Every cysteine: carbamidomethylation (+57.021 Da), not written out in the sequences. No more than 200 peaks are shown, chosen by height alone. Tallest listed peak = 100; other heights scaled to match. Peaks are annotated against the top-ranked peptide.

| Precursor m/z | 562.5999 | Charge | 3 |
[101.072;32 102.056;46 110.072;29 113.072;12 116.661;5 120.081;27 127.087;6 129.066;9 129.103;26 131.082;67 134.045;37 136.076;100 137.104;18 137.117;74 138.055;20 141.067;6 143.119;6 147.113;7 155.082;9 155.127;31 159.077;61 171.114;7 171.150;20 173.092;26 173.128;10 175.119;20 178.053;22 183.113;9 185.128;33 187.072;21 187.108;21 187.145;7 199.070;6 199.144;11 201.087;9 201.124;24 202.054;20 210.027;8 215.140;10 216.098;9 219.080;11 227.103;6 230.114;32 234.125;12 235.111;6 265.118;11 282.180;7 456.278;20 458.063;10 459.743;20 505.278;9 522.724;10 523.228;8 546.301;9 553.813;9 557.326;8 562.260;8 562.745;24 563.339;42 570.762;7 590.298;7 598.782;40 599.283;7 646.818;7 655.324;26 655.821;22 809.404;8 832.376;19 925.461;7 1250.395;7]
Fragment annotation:
185.128,y1 +R[+10.0083]
456.278,y4 +ALS
557.326,y5 +T
598.782,y11^2
655.324,y12^2 +L
159.077,b2 +SA
230.114,b3 +A
646.818,y12-NH3^2
141.067,b2-H2O
131.082,a2
102.056,imm E
110.072,imm H
599.283,y11^2 M+1
655.821,y12^2 M+1
Ranking:
  SAAM[+15.9949]LGNSEDHTALSR[+10.0083] - confident
Elemental formula: C60[13C]6H110N18[15N]4O27S | Explained intensity: 30% | Cleavages seen: 7 of 15 | Protein match: Sorting nexin-2 (SNX2, O60749) | Position in protein: 347-362 | Measured neutral mass: 1684.778 Da

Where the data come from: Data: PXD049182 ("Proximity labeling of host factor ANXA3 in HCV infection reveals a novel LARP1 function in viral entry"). Conditions of this sample: organism: Homo sapiens; hepatitis C virus; strain: Huh7.5; material: cell lysate streptavidin pull-down; extract: biotinylated proteins, streptavidin enrichment, in-gel trypsin digest. Digestion was done with trypsin. The spectra come from Q Exactive, and fragmentation was by HCD.